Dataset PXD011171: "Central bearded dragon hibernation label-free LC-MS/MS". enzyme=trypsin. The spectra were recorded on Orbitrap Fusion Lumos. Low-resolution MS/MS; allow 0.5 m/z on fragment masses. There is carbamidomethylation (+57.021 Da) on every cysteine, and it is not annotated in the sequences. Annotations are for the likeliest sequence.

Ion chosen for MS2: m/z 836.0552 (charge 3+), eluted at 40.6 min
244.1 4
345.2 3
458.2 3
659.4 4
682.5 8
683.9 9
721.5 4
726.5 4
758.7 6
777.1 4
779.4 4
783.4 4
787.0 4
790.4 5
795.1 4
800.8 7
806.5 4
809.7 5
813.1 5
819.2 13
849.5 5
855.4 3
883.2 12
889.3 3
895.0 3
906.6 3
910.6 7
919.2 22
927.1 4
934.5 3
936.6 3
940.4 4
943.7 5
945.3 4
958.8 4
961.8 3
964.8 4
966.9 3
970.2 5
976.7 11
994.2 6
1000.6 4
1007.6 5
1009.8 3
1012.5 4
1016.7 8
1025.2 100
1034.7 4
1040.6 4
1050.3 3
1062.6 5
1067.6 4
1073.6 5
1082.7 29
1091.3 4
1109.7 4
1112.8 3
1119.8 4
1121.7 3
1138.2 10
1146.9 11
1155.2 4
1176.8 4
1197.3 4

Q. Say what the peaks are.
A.
659.4	y5
682.5	y11++
790.4	y13++ +TD
819.2	y14++ +G
883.2	y15++ +E
919.2	y16++ +A
976.7	y17++ +D
1025.2	y18++ +P
683.9	y18+++
1082.7	y19++ +D
1146.9	y20++ +Q
1197.3	y21++ +T
458.2	b4

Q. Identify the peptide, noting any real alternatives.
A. {"LTQDPDAEGTDYVGRNDQEVQR": 0.99}

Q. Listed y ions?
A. y5, y11, y13, y14, y15, y16, y17, y18, y19, y20 and y21.

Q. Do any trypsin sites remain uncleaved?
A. Count: 1. Location: after R15.

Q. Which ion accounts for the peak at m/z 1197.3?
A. m/z 1197.3 is due to y21++, that is, the last 21 residues (TQDPDAEGTDYVGRNDQEVQR), charge 2+.